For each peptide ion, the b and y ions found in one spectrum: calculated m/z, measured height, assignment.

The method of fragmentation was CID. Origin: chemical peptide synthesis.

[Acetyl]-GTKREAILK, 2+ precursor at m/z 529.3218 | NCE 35
m/z: 201.0870 | I: 2 <b2>;
m/z: 243.1452 | I: 4 <b4++>;
m/z: 260.1969 | I: 29 <y2>;
m/z: 329.1819 | I: 2 <b3>;
m/z: 343.1850 | I: 2 <b6++>;
m/z: 365.2345 | I: 2 <y6++>;
m/z: 373.2809 | I: 5 <y3>;
m/z: 399.7271 | I: 20 <b7++>;
m/z: 429.2820 | I: 4 <y7++>;
m/z: 444.3181 | I: 17 <y4>;
m/z: 456.2691 | I: 18 <b8++>;
m/z: 479.8058 | I: 6 <y8++>;
m/z: 485.2831 | I: 8 <b4>;
m/z: 573.3607 | I: 4 <y5>;
m/z: 614.3256 | I: 17 <b5>;
m/z: 685.3628 | I: 17 <b6>;
m/z: 729.4617 | I: 6 <y6>;
m/z: 798.4468 | I: 94 <b7>;
m/z: 911.5309 | I: 100 <b8>

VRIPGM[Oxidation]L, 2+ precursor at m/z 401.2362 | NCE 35
m/z: 132.1019 | I: 7 <y1>;
m/z: 256.1768 | I: 9 <b2>;
m/z: 279.1373 | I: 5 <y2>;
m/z: 336.1588 | I: 100 <y3>;
m/z: 369.2609 | I: 77 <b3>;
m/z: 433.2115 | I: 34 <y4>;
m/z: 466.3136 | I: 2 <b4>;
m/z: 523.3351 | I: 6 <b5>;
m/z: 546.2956 | I: 11 <y5>;
m/z: 670.3705 | I: 37 <b6>

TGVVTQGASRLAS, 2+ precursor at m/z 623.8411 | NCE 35
m/z: 258.1448 | I: 2 <b3>;
m/z: 290.1711 | I: 1 <y3>;
m/z: 357.2133 | I: 3 <b4>;
m/z: 446.2722 | I: 3 <y4>;
m/z: 458.2609 | I: 2 <b5>;
m/z: 479.2592 | I: 24 <b10++>;
m/z: 495.2724 | I: 2 <y10++>;
m/z: 533.3042 | I: 6 <y5>;
m/z: 535.8013 | I: 28 <b11++>;
m/z: 544.8066 | I: 8 <y11++>;
m/z: 571.3198 | I: 100 <b12++>;
m/z: 586.3195 | I: 5 <b6>;
m/z: 604.3413 | I: 2 <y6>;
m/z: 643.3409 | I: 2 <b7>;
m/z: 661.3628 | I: 11 <y7>;
m/z: 714.3781 | I: 3 <b8>;
m/z: 789.4213 | I: 4 <y8>;
m/z: 801.4101 | I: 1 <b9>;
m/z: 890.4690 | I: 11 <y9>;
m/z: 957.5112 | I: 7 <b10>;
m/z: 989.5374 | I: 5 <y10>;
m/z: 1070.5953 | I: 4 <b11>

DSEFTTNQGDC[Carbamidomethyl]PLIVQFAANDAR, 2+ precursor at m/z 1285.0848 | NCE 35
m/z: 475.2259 | I: 4 <y4>;
m/z: 546.2631 | I: 9 <y5>;
m/z: 617.3002 | I: 14 <y6>;
m/z: 681.2726 | I: 1 <b6>;
m/z: 764.3686 | I: 21 <y7>;
m/z: 795.3156 | I: 1 <b7>;
m/z: 887.9307 | I: 4 <y16++>;
m/z: 892.4272 | I: 53 <y8>;
m/z: 923.3741 | I: 6 <b8>;
m/z: 944.9521 | I: 2 <y17++>;
m/z: 980.3956 | I: 2 <b9>;
m/z: 991.4955 | I: 100 <y9>;
m/z: 995.4760 | I: 4 <y18++>;
m/z: 1045.9999 | I: 8 <y19++>;
m/z: 1095.4225 | I: 6 <b10>;
m/z: 1104.5796 | I: 26 <y10>;
m/z: 1119.5341 | I: 6 <y20++>;
m/z: 1217.6637 | I: 2 <y11>;
m/z: 1227.5713 | I: 3 <y22++>;
m/z: 1255.4531 | I: 11 <b11>;
m/z: 1314.7164 | I: 39 <y12>;
m/z: 1465.5900 | I: 6 <b13>;
m/z: 1474.7471 | I: 22 <y13>;
m/z: 1578.6741 | I: 20 <b14>;
m/z: 1589.7740 | I: 5 <y14>;
m/z: 1646.7955 | I: 23 <y15>;
m/z: 1677.7424 | I: 13 <b15>;
m/z: 1774.8541 | I: 6 <y16>;
m/z: 1805.8010 | I: 5 <b16>;
m/z: 1888.8970 | I: 5 <y17>;
m/z: 1952.8695 | I: 5 <b17>;
m/z: 1989.9447 | I: 3 <y18>

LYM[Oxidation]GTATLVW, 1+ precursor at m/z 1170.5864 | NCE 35
m/z: 582.2592 | I: 3 <b5>;
m/z: 589.3344 | I: 3 <y5>;
m/z: 653.2963 | I: 6 <b6>;
m/z: 690.3821 | I: 5 <y6>;
m/z: 754.3440 | I: 6 <b7>;
m/z: 867.4280 | I: 34 <b8>;
m/z: 894.4390 | I: 3 <y8>;
m/z: 966.4965 | I: 100 <b9>

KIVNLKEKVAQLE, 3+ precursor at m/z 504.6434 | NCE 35
m/z: 148.0604 | I: 10 <y1>;
m/z: 171.1310 | I: 1 <b3++>;
m/z: 228.1525 | I: 3 <b4++>;
m/z: 242.1863 | I: 4 <b2>;
m/z: 261.1445 | I: 19 <y2>;
m/z: 341.2547 | I: 5 <b3>;
m/z: 344.2054 | I: 1 <y6++>;
m/z: 389.2031 | I: 5 <y3>;
m/z: 413.2633 | I: 14 <b7++>;
m/z: 460.2402 | I: 10 <y4>;
m/z: 472.7742 | I: 13 <y8++>;
m/z: 477.3108 | I: 13 <b8++>;
m/z: 526.8450 | I: 5 <b9++>;
m/z: 529.3162 | I: 3 <y9++>;
m/z: 559.3086 | I: 5 <y5>;
m/z: 562.3635 | I: 9 <b10++>;
m/z: 568.3817 | I: 14 <b5>;
m/z: 586.3377 | I: 7 <y10++>;
m/z: 626.3928 | I: 45 <b11++>;
m/z: 635.8719 | I: 41 <y11++>;
m/z: 682.9348 | I: 100 <b12++>;
m/z: 687.4036 | I: 6 <y6>;
m/z: 692.4139 | I: 44 <y12++>;
m/z: 696.4767 | I: 5 <b6>;
m/z: 816.4462 | I: 14 <y7>;
m/z: 825.5193 | I: 2 <b7>;
m/z: 944.5411 | I: 1 <y8>;
m/z: 1123.7197 | I: 4 <b10>

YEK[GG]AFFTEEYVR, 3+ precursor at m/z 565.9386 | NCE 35
m/z: 175.1190 | I: 10 <y1>;
m/z: 219.1290 | I: 2 <y3++>;
m/z: 274.1874 | I: 13 <y2>;
m/z: 283.6503 | I: 2 <y4++>;
m/z: 293.1132 | I: 26 <b2>;
m/z: 348.1716 | I: 5 <y5++>;
m/z: 377.1819 | I: 7 <b5++>;
m/z: 398.6954 | I: 36 <y6++>;
m/z: 437.2507 | I: 100 <y3>;
m/z: 450.7162 | I: 31 <b6++>;
m/z: 472.2296 | I: 32 <y7++>;
m/z: 501.2400 | I: 40 <b7++>;
m/z: 535.2511 | I: 15 <b3>;
m/z: 545.7639 | I: 11 <y8++>;
m/z: 566.2933 | I: 3 <y4>;
m/z: 581.2824 | I: 2 <y9++>;
m/z: 606.2882 | I: 11 <b4>;
m/z: 630.2826 | I: 29 <b9++>;
m/z: 695.3359 | I: 62 <y5>;
m/z: 702.3513 | I: 52 <y10++>;
m/z: 711.8143 | I: 8 <b10++>;
m/z: 753.3566 | I: 31 <b5>;
m/z: 761.3484 | I: 9 <b11++>;
m/z: 766.8726 | I: 5 <y11++>;
m/z: 796.3835 | I: 48 <y6>;
m/z: 900.4250 | I: 29 <b6>;
m/z: 943.4520 | I: 5 <y7>;
m/z: 1001.4727 | I: 7 <b7>;
m/z: 1130.5153 | I: 2 <b8>

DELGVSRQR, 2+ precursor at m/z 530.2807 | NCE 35
m/z: 175.1190 | I: 3 <y1>;
m/z: 245.0768 | I: 9 <b2>;
m/z: 273.6590 | I: 2 <y4++>;
m/z: 303.1775 | I: 4 <y2>;
m/z: 323.1932 | I: 1 <y5++>;
m/z: 351.7039 | I: 5 <y6++>;
m/z: 358.1609 | I: 1 <b3>;
m/z: 408.2459 | I: 48 <y7++>;
m/z: 415.1823 | I: 5 <b4>;
m/z: 443.2249 | I: 1 <b8++>;
m/z: 459.2786 | I: 3 <y3>;
m/z: 472.7672 | I: 100 <y8++>;
m/z: 514.2507 | I: 2 <b5>;
m/z: 546.3107 | I: 3 <y4>;
m/z: 702.4006 | I: 3 <y6>;
m/z: 757.3839 | I: 3 <b7>;
m/z: 815.4846 | I: 7 <y7>;
m/z: 885.4424 | I: 5 <b8>

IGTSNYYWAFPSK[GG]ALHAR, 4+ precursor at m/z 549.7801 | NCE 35
m/z: 246.1561 | I: 2 <y2>;
m/z: 272.1605 | I: 1 <b3>;
m/z: 331.8578 | I: 12 <y8+++>;
m/z: 380.8806 | I: 12 <y9+++>;
m/z: 383.2150 | I: 2 <y3>;
m/z: 405.2407 | I: 3 <y6++>;
m/z: 448.7567 | I: 2 <y7++>;
m/z: 466.5861 | I: 19 <y11+++>;
m/z: 473.2354 | I: 4 <b5>;
m/z: 496.2990 | I: 2 <y4>;
m/z: 497.2831 | I: 100 <y8++>;
m/z: 520.9405 | I: 8 <y12+++>;
m/z: 570.8173 | I: 45 <y9++>;
m/z: 575.2950 | I: 1 <y13+++>;
m/z: 606.3358 | I: 53 <y10++>;
m/z: 613.3093 | I: 2 <y14+++>;
m/z: 636.2988 | I: 7 <b6>;
m/z: 642.3199 | I: 5 <y15+++>;
m/z: 674.6671 | I: 1 <b17+++>;
m/z: 676.0025 | I: 8 <y16+++>;
m/z: 695.0096 | I: 10 <y17+++>;
m/z: 699.3755 | I: 31 <y11++>;
m/z: 780.9072 | I: 15 <y12++>;
m/z: 799.3621 | I: 5 <b7>;
m/z: 919.4603 | I: 2 <y14++>;
m/z: 962.9763 | I: 2 <y15++>;
m/z: 985.4414 | I: 2 <b8>;
m/z: 1056.4785 | I: 6 <b9>

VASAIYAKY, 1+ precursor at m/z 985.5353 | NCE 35
m/z: 310.1761 | I: 11 <y2>;
m/z: 329.1819 | I: 6 <b4>;
m/z: 381.2133 | I: 13 <y3>;
m/z: 442.2660 | I: 25 <b5>;
m/z: 544.2766 | I: 68 <y4>;
m/z: 605.3293 | I: 59 <b6>;
m/z: 657.3607 | I: 19 <y5>;
m/z: 676.3665 | I: 100 <b7>;
m/z: 728.3978 | I: 11 <y6>;
m/z: 804.4614 | I: 54 <b8>;
m/z: 815.4298 | I: 25 <y7>;
m/z: 886.4669 | I: 3 <y8>